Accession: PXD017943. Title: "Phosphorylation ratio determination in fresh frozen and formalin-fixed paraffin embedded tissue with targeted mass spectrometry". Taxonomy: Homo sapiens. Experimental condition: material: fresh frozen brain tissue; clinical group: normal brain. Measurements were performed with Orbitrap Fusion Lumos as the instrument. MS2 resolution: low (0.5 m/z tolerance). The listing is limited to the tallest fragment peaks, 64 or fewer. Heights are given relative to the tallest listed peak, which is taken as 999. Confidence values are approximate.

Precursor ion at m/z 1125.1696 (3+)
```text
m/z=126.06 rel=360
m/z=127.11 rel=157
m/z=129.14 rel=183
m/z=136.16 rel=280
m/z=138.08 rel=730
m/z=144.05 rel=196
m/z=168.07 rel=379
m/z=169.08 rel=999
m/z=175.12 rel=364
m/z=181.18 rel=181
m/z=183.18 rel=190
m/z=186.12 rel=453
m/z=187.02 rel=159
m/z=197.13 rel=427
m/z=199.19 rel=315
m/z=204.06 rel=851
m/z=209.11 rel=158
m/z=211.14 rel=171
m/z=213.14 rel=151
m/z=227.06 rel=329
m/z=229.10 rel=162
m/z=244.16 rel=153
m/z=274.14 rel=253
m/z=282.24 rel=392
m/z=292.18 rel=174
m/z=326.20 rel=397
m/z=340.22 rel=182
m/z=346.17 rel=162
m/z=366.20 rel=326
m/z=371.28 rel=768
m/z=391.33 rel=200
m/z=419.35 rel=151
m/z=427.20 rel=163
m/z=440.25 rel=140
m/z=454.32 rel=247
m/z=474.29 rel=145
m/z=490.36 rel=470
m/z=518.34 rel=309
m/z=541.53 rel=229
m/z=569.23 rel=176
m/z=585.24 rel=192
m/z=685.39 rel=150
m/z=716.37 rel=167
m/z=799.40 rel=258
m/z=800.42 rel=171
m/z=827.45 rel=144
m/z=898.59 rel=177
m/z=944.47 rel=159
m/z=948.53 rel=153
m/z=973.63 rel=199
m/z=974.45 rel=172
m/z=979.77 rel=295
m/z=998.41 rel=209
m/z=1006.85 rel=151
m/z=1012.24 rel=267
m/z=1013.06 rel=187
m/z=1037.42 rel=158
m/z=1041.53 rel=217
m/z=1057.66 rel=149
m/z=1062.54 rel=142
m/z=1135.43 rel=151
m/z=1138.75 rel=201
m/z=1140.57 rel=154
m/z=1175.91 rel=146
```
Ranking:
1. EPLPVEQDDDIEVIVDETSDHTEETS[Phospho]PVR - 0.90
2. EPLPVEQDDDIEVIVDETSDHTEET[Phospho]SPVR - 0.05
Too few site-determining ions to place the modification firmly.
PTMs: phosphorylation on S26
Formula: C138H218N35O61P
Precursor error: +3.0 ppm
Explained intensity: 32%
Bonds covered: 8 of 28
Source protein: Autophagy-related protein 16-1 (ATG16L1, Q676U5)
Location: 230-258
Species: Homo sapiens
Neutral mass: 3372.487 Da
Residues whose order the peaks leave open: E1-P2, P4-D9, D10-D20, T22-S26
Marked peaks, taking the likeliest candidate:
mz,ion
138.08,y2++
175.12,y1
186.12,y3++
199.19,a2
209.11,b2-H2O
227.06,b2
274.14,y2
340.22,b3
371.28,y3
440.25,y4-H3PO4
518.34,b5-H2O
799.40,y7-H3PO4
800.42,y7-H3PO4 13C
979.77,y25+++ or y26-H3PO4+++
998.41,y8
1037.42,y9-H3PO4
1135.43,y9
1175.91,y20++